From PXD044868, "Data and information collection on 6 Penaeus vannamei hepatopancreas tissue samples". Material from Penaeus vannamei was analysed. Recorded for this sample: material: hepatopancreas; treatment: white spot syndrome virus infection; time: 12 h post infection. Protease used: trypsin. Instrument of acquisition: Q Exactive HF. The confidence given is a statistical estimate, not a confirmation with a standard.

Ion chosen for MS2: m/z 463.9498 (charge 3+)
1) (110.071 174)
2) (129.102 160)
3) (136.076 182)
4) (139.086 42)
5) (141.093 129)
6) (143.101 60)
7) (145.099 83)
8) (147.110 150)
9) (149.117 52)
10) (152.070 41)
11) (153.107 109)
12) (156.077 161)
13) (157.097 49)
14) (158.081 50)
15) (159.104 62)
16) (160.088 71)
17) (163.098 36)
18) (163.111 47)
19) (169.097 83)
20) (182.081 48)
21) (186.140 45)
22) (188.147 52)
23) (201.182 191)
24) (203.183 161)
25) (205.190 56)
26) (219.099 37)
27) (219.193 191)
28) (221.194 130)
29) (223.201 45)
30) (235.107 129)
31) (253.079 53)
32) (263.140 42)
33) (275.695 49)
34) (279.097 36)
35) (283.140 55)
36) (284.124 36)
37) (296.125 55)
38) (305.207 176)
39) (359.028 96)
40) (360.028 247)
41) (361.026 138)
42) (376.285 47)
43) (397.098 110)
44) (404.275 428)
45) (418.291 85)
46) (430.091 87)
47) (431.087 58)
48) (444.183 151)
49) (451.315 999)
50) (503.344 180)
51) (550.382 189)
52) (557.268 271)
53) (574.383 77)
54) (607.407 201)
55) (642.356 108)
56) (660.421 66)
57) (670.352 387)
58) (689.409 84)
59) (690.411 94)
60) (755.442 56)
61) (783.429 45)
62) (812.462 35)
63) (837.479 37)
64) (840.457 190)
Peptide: DRGDLLLGVK(+304.21)
Posterior probability: 0.99
Modified residues: an iTRAQ 8-plex tag on K10; Chemical formula: C54[13C]7H108N17[15N]O18; Intensity explained: 36%; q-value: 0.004; Measured neutral mass: 1388.828 Da; Residues the ladder does not order: D1-D4
Assigned peaks:
451.315 → y1
670.352 → b6
557.268 → b5
607.407 → y3
840.457 → b8
550.382 → y2
156.077 → b3-H2O 2+
444.183 → b4
642.356 → a6
755.442 → a7
275.695 → y2 2+
783.429 → b7
812.462 → a8